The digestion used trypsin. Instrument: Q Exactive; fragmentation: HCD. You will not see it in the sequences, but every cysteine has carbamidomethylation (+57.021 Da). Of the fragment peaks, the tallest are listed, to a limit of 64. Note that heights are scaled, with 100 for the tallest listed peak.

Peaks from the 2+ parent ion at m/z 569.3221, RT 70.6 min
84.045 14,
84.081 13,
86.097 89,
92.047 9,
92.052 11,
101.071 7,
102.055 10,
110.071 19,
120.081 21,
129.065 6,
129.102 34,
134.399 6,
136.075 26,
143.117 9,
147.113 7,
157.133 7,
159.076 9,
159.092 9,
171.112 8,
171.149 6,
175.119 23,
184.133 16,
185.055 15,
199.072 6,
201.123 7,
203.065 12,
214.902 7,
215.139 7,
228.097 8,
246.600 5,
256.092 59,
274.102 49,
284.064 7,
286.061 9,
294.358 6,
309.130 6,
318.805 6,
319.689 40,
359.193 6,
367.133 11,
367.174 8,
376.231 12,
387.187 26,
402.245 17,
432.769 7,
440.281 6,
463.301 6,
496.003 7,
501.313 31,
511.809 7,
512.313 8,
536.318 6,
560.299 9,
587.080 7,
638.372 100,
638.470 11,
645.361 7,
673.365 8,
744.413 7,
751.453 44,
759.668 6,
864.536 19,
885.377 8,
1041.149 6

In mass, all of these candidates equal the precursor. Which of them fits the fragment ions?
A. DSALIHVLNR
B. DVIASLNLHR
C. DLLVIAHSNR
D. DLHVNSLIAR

The answer is A. Ion types: b and y; matched: 13 for A, 2 for B, 2 for C and 2 for D.

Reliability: high
Peak annotations:
y1 175.119
y3 402.245
y4 501.313
y5 638.372
y5++ 319.689
y6 751.453
y6++ 376.231
y7 864.536
y7++ 432.769
y9++ 511.809
b2 203.065
b3 274.102
b4 387.187
b2-H2O 185.055
b3-H2O 256.092
a4 359.193
int(SA) 159.076
int(LIHV) 463.301
immonium L/I 86.097
immonium H 110.071
y9++ iso1 512.313